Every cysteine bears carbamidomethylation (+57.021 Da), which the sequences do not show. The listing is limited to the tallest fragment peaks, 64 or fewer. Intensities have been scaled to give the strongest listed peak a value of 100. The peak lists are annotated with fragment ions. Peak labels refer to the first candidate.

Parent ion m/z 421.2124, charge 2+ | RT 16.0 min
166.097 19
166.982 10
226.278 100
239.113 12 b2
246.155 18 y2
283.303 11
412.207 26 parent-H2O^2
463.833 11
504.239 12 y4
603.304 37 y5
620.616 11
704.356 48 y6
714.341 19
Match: HTVEEAR
Posterior probability: 99%
PTMs: none
Calculated mass: 840.4090 Da
Precursor mass error: +1.5 ppm
Share of listed intensity explained: 46%
Bonds covered: 4 of 6
Protein match: 30S ribosomal protein 3, chloroplastic (CHLRE_02g083950v5, A8I8A3)
Location: 281-287

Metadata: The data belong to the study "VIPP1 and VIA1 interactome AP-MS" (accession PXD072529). Organisms in this study: Synechocystis sp. PCC 6803 and Chlamydomonas reinhardtii. Experimental condition: extract: co-immunoprecipitation eluate, in-gel trypsin digest. The proteins underwent trypsin digestion. Fragmentation: HCD.